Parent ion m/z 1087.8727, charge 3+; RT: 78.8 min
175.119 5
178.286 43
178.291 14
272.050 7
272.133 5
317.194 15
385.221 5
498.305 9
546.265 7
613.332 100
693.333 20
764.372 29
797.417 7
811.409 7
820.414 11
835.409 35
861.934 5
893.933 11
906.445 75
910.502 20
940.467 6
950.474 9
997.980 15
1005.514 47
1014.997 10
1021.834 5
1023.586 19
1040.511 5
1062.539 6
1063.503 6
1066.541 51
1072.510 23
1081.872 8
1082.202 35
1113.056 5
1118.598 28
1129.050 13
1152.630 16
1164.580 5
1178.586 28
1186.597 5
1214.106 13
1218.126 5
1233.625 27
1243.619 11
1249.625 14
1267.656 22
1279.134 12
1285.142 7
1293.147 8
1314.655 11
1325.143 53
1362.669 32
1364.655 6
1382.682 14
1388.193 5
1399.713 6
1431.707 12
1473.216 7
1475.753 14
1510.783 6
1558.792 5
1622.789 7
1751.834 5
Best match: RVEIDPSLLEDDKEM[Oxidation]LEDLVAAAFNDAAR
How sure: almost certain, 99%
PTMs: oxidation on M15 | Share of listed intensity explained: 84% | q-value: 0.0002 | Species: Escherichia coli | Neutral mass: 3260.596 Da | Residues the ladder does not order: R1-E3, P6-S7, N25-D26
Annotated peaks: 175.119 (y1), 317.194 (y3), 385.221 (b3), 498.305 (b4), 546.265 (y5), 613.332 (b5), 693.333 (y6), 764.372 (y7), 797.417 (b7), 811.409 (b14-H2O++), 820.414 (b14++), 835.409 (y8), 893.933 (b15++), 906.445 (y9), 910.502 (b8), 940.467 (y17++), 950.474 (b16++), 997.980 (y18++), 1005.514 (y10), 1014.997 (b17++), 1023.586 (b9), 1063.503 (b18-H2O++), 1066.541 (p-CH4SO+++), 1072.510 (b18++), 1081.872 (p-H2O+++), 1082.202 (p-NH3+++), 1118.598 (y11), 1129.050 (b19++), 1152.630 (b10), 1178.586 (b20++), 1214.106 (b21++), 1233.625 (y12), 1249.625 (b22++), 1267.656 (b11), 1285.142 (b23++), 1293.147 (y24-CH4SO++), 1325.143 (y24++), 1362.669 (y13), 1382.682 (b12), 1473.216 (b26++), 1475.753 (y14), 1510.783 (b13), 1558.792 (y15-CH4SO), 1622.789 (y15), 1751.834 (y16)

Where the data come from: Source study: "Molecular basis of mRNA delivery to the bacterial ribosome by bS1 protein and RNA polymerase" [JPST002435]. The sample was sourced from Escherichia coli. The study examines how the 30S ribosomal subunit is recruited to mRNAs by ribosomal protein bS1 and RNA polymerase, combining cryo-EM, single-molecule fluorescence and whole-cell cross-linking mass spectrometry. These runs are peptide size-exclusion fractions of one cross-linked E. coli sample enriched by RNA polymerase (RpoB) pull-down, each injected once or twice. Recorded for this sample: fraction: peptide SEC fraction 6. Protease for the digest: trypsin. How were the spectra acquired? On Orbitrap Fusion Lumos, using HCD.